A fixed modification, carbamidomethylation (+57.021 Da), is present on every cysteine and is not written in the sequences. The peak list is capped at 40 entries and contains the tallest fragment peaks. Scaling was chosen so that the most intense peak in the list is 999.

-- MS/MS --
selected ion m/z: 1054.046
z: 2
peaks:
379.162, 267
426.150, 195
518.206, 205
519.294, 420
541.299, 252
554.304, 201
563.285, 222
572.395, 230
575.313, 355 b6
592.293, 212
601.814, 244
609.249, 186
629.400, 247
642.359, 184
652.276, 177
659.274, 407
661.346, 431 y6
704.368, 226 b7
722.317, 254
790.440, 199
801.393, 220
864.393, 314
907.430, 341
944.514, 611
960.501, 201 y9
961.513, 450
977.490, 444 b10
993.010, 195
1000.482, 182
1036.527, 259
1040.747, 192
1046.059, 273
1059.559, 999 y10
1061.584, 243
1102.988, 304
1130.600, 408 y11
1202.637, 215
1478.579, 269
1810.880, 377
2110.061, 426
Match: ALIYGGEMAAAVAEVSEQLGK
Confidence: 90%
Modified residues: none
Formula: C92H151N23O31S
Calculated monoisotopic mass: 2106.0667 Da
Matched intensity: 25%
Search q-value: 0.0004
From protein: Long-chain fatty acid transport protein 1 (Slc27a1, Q60714)
Taxon: Mus musculus
Measured neutral mass: 2106.077 Da
Residues the ladder does not order: A1-G6, M8-A10, A13-V15, S16-K21

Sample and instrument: The origin of the sample is Mus musculus. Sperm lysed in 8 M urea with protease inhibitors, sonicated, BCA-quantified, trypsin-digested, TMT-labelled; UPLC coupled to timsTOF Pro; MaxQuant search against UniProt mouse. Sample details: material: sperm from caudal epididymis; time: 8 weeks old; multiplexed genotypes: Tmem232 knockout and wild type. Digest: trypsin. The mass spectrometer was timsTOF Pro. Fragment m/z values are singly charged equivalents where a charge could be assigned, and as recorded otherwise.